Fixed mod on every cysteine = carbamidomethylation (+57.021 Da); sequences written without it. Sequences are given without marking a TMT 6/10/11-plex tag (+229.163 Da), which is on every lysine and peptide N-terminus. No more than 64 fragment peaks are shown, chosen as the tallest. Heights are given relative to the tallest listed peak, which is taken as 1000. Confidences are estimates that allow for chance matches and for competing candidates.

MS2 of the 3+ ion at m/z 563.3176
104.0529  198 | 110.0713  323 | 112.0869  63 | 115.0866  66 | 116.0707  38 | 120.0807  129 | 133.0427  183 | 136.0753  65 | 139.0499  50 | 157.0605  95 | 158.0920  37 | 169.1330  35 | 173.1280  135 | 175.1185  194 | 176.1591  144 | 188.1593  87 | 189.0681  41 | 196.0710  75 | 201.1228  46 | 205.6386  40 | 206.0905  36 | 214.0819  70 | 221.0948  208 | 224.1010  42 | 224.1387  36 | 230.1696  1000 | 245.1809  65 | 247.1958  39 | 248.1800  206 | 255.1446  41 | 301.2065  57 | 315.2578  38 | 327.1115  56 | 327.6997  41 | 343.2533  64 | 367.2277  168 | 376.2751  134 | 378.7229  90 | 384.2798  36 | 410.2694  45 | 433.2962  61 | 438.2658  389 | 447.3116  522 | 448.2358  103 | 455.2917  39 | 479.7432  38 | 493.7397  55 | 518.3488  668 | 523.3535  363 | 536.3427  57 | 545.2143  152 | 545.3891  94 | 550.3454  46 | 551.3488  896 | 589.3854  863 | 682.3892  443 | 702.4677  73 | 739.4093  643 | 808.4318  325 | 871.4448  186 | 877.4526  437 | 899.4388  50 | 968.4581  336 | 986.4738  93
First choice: HALMGCSIAAKA
Chance of being right: 0.99
Chemical formula: C67[13C]8H128N18[15N]2O19S2
Precursor error: -0.3 ppm
Termini: one end was not made by the enzyme
Residues whose order the peaks leave open: K11-A12
Explained peaks: 104.0529 M immonium, 110.0713 H immonium, 133.0427 C(cam) immonium, 173.1280 internal SI-CO, 189.0681 internal MG, 201.1228 internal SI, 230.1696 cleaved tag, 367.2277 b1, 410.2694 a2, 438.2658 b2, 447.3116 y2, 493.7397 b7++, 518.3488 y3, 523.3535 a3, 551.3488 b3, 589.3854 y4, 682.3892 b4, 702.4677 y5, 739.4093 b5, 871.4448 a6, 899.4388 b6, 968.4581 b7-H2O, 986.4738 b7

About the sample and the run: Sample from Nematostella vectensis. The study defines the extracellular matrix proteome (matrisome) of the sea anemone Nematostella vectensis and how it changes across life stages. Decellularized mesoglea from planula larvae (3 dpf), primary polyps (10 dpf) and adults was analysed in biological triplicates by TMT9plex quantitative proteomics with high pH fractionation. Sample conditions: material: decellularized mesoglea (extracellular matrix). Cleaved with trypsin. Spectrometer: Q Exactive.